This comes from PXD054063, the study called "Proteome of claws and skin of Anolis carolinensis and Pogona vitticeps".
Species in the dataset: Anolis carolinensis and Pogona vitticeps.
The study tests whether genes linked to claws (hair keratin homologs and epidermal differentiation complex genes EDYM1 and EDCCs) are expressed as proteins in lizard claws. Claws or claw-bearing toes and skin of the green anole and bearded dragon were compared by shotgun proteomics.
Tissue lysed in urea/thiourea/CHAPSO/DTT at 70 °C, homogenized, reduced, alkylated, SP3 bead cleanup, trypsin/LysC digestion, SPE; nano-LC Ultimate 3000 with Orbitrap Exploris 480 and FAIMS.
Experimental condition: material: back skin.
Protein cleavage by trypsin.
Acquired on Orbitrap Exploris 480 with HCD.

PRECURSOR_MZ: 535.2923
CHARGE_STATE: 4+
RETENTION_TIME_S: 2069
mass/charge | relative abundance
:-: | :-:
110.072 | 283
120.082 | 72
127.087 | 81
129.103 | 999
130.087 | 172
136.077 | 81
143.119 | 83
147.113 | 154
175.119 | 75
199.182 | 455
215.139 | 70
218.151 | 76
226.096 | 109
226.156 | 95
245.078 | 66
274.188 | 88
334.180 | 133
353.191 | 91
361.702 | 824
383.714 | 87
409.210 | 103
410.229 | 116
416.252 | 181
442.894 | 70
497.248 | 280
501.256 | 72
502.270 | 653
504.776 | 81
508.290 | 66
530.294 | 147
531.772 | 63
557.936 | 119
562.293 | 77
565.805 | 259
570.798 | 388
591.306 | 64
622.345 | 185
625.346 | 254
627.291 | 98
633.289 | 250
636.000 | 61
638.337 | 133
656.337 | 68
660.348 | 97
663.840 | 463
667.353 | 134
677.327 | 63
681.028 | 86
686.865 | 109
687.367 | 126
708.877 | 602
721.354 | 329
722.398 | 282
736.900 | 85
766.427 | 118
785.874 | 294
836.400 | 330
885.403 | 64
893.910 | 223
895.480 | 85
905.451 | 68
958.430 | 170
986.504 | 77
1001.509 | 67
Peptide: PKQRPDPPVDLEVHNPTAK, probability 99%
Modifications: none | Cleavages seen: 13 of 18 | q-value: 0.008 | Protein: Titin (TTN, A0ABM5EUM0) | Protein positions: 16648-16666 | Taxon: Pogona vitticeps | Precursor neutral mass: 2137.140 Da | Specificity: one end was not made by the enzyme
Fragment assignments: 110.072 -> Imm-H, 129.103 -> y1-H2O, 130.087 -> y1-NH3, 147.113 -> y1, 218.151 -> y2, 226.156 -> b2, 334.180 -> y6 2+, 353.191 -> b6-NH3 2+, 361.702 -> b6 2+, 383.714 -> y7 2+, 409.210 -> int DPPV, 410.229 -> b7 2+, 416.252 -> y4, 497.248 -> int QRPD, 504.776 -> y9 2+, 508.290 -> b9 2+, 530.294 -> y5, 562.293 -> y10 2+, 565.805 -> b10 2+, 622.345 -> b11 2+, 638.337 -> y17 3+, 660.348 -> y12 2+, 667.353 -> y6, 681.028 -> y18 3+, 686.865 -> b12 2+, 687.367 -> b12 2+ M+1, 708.877 -> y13 2+, 722.398 -> b6, 766.427 -> y7